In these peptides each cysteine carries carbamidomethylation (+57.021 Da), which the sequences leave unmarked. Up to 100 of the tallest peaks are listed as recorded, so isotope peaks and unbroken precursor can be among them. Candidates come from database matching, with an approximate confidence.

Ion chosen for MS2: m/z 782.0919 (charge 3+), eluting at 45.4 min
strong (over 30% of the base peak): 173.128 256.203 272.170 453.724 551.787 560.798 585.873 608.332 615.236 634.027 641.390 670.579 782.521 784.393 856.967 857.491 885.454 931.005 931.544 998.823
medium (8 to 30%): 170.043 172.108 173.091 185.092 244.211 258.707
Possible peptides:
  IDRPEASHITLLLTASQEPPR - 90%
Chemical formula: C102H170N30O33; Calculated mass: 2343.2547 Da; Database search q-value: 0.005; From protein: von Willebrand factor (Vwf, Q8CIZ8); Protein positions: 1372-1392; Residues the ladder does not order: I1-H8, I9-T10, A15-P19, P20-R21
What each peak is:
- 272.170: y2
- 453.724: b8^2+
- 551.787: b10-H2O^2+
- 560.798: b10^2+
- 608.332: b11-H2O^2+
- 784.393: y7
- 885.454: y8

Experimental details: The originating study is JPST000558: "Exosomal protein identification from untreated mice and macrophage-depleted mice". The sample comes from Mus musculus. The study asks which proteins on plasma-derived exosomes may relate to exosome clearance, which is delayed in mice lacking macrophages. Exosomes from the plasma of macrophage-depleted mice and of untreated control mice were compared by proteomics, with three samples per group. Sample details: material: plasma-derived exosomes; treatment: untreated. Proteolytic enzyme: trypsin. Acquired on Q Exactive.